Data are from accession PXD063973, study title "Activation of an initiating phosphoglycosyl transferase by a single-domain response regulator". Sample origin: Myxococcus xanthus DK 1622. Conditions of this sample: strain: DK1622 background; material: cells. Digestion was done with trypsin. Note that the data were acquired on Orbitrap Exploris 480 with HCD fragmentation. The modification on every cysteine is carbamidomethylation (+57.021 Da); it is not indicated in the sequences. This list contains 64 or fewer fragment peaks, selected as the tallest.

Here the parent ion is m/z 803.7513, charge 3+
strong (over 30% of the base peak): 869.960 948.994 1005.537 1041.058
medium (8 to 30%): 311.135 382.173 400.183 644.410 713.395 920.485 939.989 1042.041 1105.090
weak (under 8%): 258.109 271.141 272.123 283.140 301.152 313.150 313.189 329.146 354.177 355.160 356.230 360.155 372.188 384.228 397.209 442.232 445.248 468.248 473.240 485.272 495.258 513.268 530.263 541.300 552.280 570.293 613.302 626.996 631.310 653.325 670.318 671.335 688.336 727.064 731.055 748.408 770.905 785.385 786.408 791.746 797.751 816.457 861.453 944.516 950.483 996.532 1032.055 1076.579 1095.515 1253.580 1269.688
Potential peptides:
#1 EAGAALGTPTDRPEVQGDGVLSIR	99%
Modified residues: none
Molecular formula: C101H169N31O37
Cleavages seen: 13 of 23
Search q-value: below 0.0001
Taxon: Myxococcus xanthus
Observed mass: 2408.232 Da
Annotated peaks:
  948.99 y18(2+)
  869.96 y16(2+)
  1005.54 y19(2+)
  1041.06 y20(2+)
  382.17 b5-H2O
  311.14 b4-H2O
  920.49 y17(2+)
  939.99 y18-H2O(2+)
  400.18 b5
  713.40 y13(2+)
  644.41 y6
  1105.09 y22(2+)
  329.15 b4
  258.11 b3
  996.53 y19-H2O(2+)
  513.27 b6
  653.33 b8-H2O
  485.27 a6
  271.14 AGAA internal
  495.26 b6-H2O
  372.19 a5
  1076.58 y21(2+)
  301.15 a4
  797.75 p-H2O(3+)
  816.46 y8
  861.45 y16-NH3(2+)
  671.34 b8
  552.28 b7-H2O
  1032.06 y20-H2O(2+)
  770.91 y14(2+)
  272.12 DGV internal
  570.29 b7
  1269.69 y12
  944.52 y9
  313.19 GAAL internal